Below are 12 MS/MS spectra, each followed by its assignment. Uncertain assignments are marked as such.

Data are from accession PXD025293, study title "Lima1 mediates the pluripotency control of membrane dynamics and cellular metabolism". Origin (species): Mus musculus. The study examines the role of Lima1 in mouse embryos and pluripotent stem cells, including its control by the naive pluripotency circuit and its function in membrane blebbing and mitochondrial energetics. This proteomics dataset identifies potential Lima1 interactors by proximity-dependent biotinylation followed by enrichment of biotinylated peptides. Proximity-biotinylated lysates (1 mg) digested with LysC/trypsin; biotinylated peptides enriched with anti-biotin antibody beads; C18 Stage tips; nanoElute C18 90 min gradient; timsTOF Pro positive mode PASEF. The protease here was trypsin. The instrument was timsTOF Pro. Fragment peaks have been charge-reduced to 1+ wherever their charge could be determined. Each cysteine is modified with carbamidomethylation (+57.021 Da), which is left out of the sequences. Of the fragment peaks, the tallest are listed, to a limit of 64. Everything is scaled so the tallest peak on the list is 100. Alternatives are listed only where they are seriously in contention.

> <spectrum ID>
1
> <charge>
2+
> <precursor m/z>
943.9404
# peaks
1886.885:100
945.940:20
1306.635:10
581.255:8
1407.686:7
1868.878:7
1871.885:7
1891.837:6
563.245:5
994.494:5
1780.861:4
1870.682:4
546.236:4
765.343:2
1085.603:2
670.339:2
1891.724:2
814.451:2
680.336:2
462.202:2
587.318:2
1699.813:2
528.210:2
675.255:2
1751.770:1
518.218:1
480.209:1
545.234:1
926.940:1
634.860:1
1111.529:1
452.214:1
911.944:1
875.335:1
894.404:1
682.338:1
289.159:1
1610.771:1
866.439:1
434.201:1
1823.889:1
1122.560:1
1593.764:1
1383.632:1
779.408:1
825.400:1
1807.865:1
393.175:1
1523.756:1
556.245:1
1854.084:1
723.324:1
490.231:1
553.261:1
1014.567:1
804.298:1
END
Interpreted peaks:
680.336: y_6
779.408: y_7 +V
866.439: y_8 +S
994.494: y_10 +GA
1122.560: y_12 +GA
1306.635: y_14 +PS
1407.686: y_15 +T
480.209: b_5
581.255: b_6 +T
765.343: b_8 +PS
553.261: y_12-NH3++
1593.764: y_17-H2O
462.202: b_5-H2O
563.245: b_6-H2O
452.214: a_5
911.944: parent-CH4SO++
1886.885: parent
393.175: int TSGF
Call: STSGFTPSGAGASVSM(ox)IASR
Probability: 90%
Other candidates: -
Calculated monoisotopic mass: 1885.8840 Da
Bond coverage: 7 of 19
Organism: Mus musculus
Termini: one end was not made by the enzyme

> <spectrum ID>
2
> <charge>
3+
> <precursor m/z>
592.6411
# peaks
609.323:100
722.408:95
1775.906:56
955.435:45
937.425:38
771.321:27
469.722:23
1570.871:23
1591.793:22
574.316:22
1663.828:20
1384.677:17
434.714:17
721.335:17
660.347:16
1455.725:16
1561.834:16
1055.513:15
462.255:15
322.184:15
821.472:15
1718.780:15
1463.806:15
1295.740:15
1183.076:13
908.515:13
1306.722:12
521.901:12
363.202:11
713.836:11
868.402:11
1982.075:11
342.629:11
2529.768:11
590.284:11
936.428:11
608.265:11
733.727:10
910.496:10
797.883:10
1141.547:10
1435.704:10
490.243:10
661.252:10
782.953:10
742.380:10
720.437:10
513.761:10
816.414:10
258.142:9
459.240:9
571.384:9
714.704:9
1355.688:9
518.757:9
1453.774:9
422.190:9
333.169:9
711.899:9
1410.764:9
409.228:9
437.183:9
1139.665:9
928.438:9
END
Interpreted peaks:
462.255: y_4
609.323: y_5 +F
722.408: y_6 +L
821.472: y_7 +V
908.515: y_8 +S
1591.793: y_13
322.184: b_3 +IAH
721.335: b_6 +FHD
868.402: b_7 +F
434.714: b_7++
955.435: b_8 +S
258.142: y_2-H2O
937.425: b_8-H2O
518.757: b_9-H2O++
1775.906: parent
422.190: int HFH
Call: IAHFHDFSVLFSVEK
Probability: 99%
Other candidates: -
Calculated monoisotopic mass: 1774.9043 Da
Bond coverage: 8 of 14
Organism: Mus musculus
Termini: one end was not made by the enzyme

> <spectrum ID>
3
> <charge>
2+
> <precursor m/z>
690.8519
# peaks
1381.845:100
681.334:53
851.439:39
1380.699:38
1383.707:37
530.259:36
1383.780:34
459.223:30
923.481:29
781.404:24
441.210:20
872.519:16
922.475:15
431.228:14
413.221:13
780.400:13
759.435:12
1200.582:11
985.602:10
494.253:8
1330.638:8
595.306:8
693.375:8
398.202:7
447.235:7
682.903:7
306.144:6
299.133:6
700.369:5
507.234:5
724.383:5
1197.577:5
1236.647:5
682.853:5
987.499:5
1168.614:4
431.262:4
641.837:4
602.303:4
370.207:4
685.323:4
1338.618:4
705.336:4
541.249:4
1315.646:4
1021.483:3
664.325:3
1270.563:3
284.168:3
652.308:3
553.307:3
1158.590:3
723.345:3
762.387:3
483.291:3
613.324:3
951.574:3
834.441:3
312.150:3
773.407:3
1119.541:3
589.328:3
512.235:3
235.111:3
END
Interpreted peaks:
284.168: y_2 +HK
447.235: y_3 +Y
681.334: y_5 +SF
780.400: y_6 +V
851.439: y_7 +A
922.475: y_8 +A
459.223: b_4
530.259: b_5 +A
700.369: b_7 +AV
762.387: y_6-H2O
441.210: b_4-H2O
431.228: a_4
1380.699: parent
306.144: int SFA
Call: (pyro)-ELSFAAVSFYHK
Probability: 65%
Other candidates: -

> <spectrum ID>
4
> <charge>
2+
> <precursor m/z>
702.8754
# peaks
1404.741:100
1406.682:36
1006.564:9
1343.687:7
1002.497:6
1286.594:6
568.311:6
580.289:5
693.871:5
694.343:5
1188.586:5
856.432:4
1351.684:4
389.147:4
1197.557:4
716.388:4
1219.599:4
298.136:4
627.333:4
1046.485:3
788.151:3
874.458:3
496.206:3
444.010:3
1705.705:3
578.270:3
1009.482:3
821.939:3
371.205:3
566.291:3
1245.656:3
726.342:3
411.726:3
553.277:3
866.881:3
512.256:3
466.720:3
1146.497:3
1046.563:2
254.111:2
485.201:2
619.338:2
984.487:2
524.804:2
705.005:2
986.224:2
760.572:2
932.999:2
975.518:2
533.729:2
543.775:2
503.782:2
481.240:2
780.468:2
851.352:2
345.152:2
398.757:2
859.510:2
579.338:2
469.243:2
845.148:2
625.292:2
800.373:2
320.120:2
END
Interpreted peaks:
780.468: y_8
1006.564: y_10 +PE
503.782: y_10++
298.136: b_3 +PAE
1046.485: b_11
580.289: b_12++ +L
693.871: parent-H2O++
1404.741: parent
Call: PAETPEGHAVGLVK
Probability: 40%
Other candidates: -

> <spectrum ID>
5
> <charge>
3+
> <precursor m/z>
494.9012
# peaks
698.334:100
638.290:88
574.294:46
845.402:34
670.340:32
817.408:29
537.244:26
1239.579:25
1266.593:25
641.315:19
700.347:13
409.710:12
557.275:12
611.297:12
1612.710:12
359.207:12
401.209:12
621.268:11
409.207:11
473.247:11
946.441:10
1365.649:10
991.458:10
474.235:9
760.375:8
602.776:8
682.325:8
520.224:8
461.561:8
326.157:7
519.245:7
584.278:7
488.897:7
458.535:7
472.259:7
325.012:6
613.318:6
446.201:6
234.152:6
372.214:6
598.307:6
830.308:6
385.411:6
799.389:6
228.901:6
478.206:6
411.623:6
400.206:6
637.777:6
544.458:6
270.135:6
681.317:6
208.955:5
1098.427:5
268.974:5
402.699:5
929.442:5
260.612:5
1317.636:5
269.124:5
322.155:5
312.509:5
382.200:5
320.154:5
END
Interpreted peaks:
322.155: y_2 +M(ox)R
537.244: y_4 +NT
269.124: y_4++
638.290: y_5 +T
1239.579: y_11
400.206: b_3 +GWR
641.315: b_6 +PGS
698.334: b_7 +G
845.402: b_8 +F
946.441: b_9 +T
473.247: y_4-CH4SO
520.224: y_4-NH3
260.612: y_4-NH3++
574.294: y_5-CH4SO
621.268: y_5-NH3
611.297: y_11-H2O++
382.200: b_3-H2O
681.317: b_7-NH3
929.442: b_9-NH3
372.214: a_3
613.318: a_6
670.340: a_7
817.408: a_8
488.897: parent-H2O+++
446.201: int PGSGF
Call: GWRPGSGFTNTM(ox)R
Probability: 99%
Other candidates: -
Calculated monoisotopic mass: 1481.6834 Da
Bond coverage: 7 of 12
Organism: Mus musculus
Termini: one end was not made by the enzyme

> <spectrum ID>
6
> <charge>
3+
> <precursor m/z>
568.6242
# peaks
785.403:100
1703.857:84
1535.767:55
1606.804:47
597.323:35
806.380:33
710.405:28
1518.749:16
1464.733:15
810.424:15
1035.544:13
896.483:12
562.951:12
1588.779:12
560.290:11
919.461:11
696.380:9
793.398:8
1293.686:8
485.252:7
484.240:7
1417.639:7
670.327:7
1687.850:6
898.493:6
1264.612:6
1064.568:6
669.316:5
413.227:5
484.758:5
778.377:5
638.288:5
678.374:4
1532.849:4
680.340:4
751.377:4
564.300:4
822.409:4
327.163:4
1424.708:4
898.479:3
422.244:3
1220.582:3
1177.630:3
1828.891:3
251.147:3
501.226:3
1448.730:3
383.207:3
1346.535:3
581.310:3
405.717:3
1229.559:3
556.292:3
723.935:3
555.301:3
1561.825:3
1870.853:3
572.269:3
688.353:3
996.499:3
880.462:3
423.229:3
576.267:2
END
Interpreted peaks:
423.229: y_3 +TFR
560.290: y_4 +H
688.353: y_5 +Q
785.403: y_6 +P
898.493: y_7 +L
1035.544: y_8 +H
1264.612: y_10 +ND
1464.733: y_12 +SL
1535.767: y_13 +A
1606.804: y_14 +A
327.163: b_4
669.316: b_7 +LND
806.380: b_8 +H
919.461: b_9 +L
680.340: y_11-H2O++
1518.749: y_13-NH3
1588.779: y_14-H2O
422.244: b_5-H2O
778.377: a_8
562.951: parent-NH3+++
1703.857: parent
Call: PAASLNDHLPQHTFR
Probability: 99%
Other candidates: -
Calculated monoisotopic mass: 1702.8540 Da
Bond coverage: 11 of 14
Organism: Mus musculus
Termini: one end was not made by the enzyme

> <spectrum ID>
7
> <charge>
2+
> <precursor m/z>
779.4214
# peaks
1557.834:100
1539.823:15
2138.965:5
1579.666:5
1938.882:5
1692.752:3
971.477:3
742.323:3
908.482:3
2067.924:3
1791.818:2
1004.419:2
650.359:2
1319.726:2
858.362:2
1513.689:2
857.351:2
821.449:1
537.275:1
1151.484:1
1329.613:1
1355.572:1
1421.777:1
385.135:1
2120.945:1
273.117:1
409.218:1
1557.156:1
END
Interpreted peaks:
821.449: y_7
908.482: y_8 +S
1319.726: y_12
409.218: b_4
537.275: b_5 +Q
650.359: b_6 +L
1557.834: parent
Call: HTGLQLSAALEYVR
Probability: 90%
Other candidates: -
Calculated monoisotopic mass: 1556.8311 Da
Bond coverage: 5 of 13
Organism: Mus musculus
Termini: one end was not made by the enzyme

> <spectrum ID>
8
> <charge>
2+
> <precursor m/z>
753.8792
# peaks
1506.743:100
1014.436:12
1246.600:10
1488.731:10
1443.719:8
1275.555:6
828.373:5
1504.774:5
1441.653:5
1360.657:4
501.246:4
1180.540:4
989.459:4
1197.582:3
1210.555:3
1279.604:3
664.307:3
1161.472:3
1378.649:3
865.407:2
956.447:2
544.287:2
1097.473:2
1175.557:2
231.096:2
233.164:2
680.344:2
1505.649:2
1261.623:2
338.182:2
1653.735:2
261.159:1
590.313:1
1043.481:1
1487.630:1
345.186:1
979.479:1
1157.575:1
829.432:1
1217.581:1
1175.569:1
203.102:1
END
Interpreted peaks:
544.287: y_4
829.432: y_6 +ER
989.459: y_7 +C
1175.557: y_9 +SV
1246.600: y_10 +A
680.344: y_11++ +L
261.159: b_2 +FL
1197.582: b_10
1360.657: b_11 +Y
1180.540: b_10-NH3
233.164: a_2
1506.743: parent
Call: FLASVCERPHYK
Probability: 99%
Other candidates: -
Calculated monoisotopic mass: 1505.7449 Da
Bond coverage: 8 of 11
Organism: Mus musculus
Termini: one end was not made by the enzyme

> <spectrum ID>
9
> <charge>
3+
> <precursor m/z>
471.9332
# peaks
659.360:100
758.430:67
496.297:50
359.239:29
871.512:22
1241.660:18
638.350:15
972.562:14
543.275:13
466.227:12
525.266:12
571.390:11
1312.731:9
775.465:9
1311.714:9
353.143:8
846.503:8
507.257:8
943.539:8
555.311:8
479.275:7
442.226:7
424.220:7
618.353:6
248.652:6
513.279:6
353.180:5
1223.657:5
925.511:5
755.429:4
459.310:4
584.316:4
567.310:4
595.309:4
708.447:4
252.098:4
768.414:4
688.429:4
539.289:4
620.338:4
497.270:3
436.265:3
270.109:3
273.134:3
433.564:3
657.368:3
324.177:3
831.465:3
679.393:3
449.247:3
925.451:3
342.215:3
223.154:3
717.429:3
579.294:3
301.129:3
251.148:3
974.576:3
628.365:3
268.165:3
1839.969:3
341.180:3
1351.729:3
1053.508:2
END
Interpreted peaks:
359.239: y_3 +LAR
496.297: y_4 +H
248.652: y_4++
659.360: y_5 +Y
758.430: y_6 +V
871.512: y_7 +I
972.562: y_8 +T
1312.731: y_12
442.226: b_5
543.275: b_6 +T
755.429: b_8 +IV
620.338: b_12++
342.215: y_3-NH3
479.275: y_4-NH3
353.180: b_4-H2O
424.220: b_5-H2O
525.266: b_6-H2O
638.350: b_7-H2O
223.154: int HL-CO
251.148: int HL
273.134: int YH-CO
301.129: int YH
341.180: int VT(-h2o)SA
513.279: int IVYH
Call: TVT(-h2o)SATIVYHLAR
Probability: 40%
Other candidates: T(-h2o)VTSATIVYHLAR (25%); TVTS(-h2o)ATIVYHLAR (25%)
The site of the modification is ambiguous.
Organism: Mus musculus

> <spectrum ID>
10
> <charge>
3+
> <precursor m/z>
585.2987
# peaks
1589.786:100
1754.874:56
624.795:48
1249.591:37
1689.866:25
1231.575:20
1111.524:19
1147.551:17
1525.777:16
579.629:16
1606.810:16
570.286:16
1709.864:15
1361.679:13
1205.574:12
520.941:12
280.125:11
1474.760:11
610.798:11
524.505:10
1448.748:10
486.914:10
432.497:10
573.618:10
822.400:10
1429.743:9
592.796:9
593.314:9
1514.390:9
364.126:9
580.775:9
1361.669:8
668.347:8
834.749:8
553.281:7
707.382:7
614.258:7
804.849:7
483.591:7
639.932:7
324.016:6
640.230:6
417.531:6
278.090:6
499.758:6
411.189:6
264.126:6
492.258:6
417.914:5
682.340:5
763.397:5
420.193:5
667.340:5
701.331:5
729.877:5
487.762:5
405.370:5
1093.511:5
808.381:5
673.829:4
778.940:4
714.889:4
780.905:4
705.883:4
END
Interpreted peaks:
280.125: y_2 +NF
701.331: b_6
1111.524: b_10
624.795: b_11++ +H
1361.679: b_12 +I
1474.760: b_13 +L
411.189: b_7-NH3++
1093.511: b_10-H2O
1231.575: b_11-NH3
579.629: parent-NH3+++
Call: RPVM(ox)SNHTATHILNF
Probability: 35%
Other candidates: -

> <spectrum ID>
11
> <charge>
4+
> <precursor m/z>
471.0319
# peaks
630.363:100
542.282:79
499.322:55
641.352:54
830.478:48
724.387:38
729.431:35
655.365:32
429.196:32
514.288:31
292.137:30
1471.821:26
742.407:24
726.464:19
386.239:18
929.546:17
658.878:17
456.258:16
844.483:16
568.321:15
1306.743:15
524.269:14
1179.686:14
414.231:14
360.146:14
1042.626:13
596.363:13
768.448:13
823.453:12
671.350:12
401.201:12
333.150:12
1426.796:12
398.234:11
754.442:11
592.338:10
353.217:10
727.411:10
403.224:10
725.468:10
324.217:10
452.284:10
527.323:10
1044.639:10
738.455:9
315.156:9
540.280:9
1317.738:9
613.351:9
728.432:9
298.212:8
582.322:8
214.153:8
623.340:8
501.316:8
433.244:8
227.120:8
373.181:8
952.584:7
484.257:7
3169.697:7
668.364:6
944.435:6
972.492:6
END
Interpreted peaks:
386.239: y_4
499.322: y_5 +L
630.363: y_6 +M
729.431: y_7 +V
830.478: y_8 +T
929.546: y_9 +V
1042.626: y_10 +L
1179.686: y_11 +H
658.878: y_12++ +H
298.212: b_3 +ALL
353.217: int LS(-h2o)GI
429.196: int PGHH
542.282: int PGHHL
641.352: int PGHHLV
Call: ALLLPGHHLVTVMLS(-h2o)GIK
Probability: 85%
Other candidates: -
Calculated monoisotopic mass: 1880.1070 Da
Bond coverage: 10 of 17
Organism: Mus musculus

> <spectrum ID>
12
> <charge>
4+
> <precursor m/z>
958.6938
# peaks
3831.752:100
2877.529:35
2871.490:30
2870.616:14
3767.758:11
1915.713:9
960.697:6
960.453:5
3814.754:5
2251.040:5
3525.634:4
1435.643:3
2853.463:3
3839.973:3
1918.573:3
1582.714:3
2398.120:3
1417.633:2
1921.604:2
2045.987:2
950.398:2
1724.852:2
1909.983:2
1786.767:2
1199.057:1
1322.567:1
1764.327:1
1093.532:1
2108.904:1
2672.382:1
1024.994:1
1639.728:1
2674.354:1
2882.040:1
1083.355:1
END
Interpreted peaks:
1199.057: y_20++
950.398: b_8
1322.567: b_12
1435.643: b_13 +L
1582.714: b_14 +F
1639.728: b_15 +G
1417.633: b_13-H2O
3831.752: parent
Call: TGM(ox)PCHLHPTSSLFGM(diox)GYTPDYIVYHELVMTTK
Probability: 40%
Other candidates: -